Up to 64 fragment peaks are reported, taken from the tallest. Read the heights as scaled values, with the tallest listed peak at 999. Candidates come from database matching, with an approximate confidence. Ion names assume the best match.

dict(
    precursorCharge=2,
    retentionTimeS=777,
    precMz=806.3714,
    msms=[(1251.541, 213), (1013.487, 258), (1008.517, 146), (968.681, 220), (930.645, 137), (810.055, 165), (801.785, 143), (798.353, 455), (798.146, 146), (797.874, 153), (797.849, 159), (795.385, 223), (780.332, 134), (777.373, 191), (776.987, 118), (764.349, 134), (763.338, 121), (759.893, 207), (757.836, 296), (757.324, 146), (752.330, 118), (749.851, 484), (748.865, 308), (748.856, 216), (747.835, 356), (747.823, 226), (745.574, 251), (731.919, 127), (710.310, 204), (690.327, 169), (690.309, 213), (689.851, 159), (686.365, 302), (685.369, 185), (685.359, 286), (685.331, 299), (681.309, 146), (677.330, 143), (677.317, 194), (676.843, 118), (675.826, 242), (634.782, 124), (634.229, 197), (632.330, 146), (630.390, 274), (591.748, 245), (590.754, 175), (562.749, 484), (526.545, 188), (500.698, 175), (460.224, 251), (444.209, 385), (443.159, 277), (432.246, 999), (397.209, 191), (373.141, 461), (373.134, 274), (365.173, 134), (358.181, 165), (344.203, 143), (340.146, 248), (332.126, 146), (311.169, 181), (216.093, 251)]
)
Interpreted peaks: 332.126: internal EVC | 373.134: b3 | 432.246: y4 | 444.209: internal EAKD | 460.224: internal EVCK | 590.754: b10++ | 632.330: y6 | 675.826: y12-H2O++ | 681.309: b12-H2O++ | 690.309: b12++ | 747.835: b13++ | 748.856: y13++ | 777.373: y7-H2O | 795.385: y7 | 797.849: precursor-NH3++ | 1251.541: b11
Assignment: DQEVCKNYAEAKDV [99%]
Modified residues: none
Precursor error: +2.2 ppm
Matched intensity: 30%
Bonds covered: 8 of 13
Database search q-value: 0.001
Source protein: Albumin (Alb, P07724)
Residues: 336-349
Stretches of unproven order: Q2-E3, V4-N7, A9-E10

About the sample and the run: Sample organism: Mus musculus. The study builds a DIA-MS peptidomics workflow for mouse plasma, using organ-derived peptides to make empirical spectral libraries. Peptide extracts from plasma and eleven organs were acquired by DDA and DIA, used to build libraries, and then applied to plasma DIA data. Sample conditions: material: plasma; extract: endogenous peptide extract. Sample preparation did not include digestion with a protease. Spectra from timsTOF HT.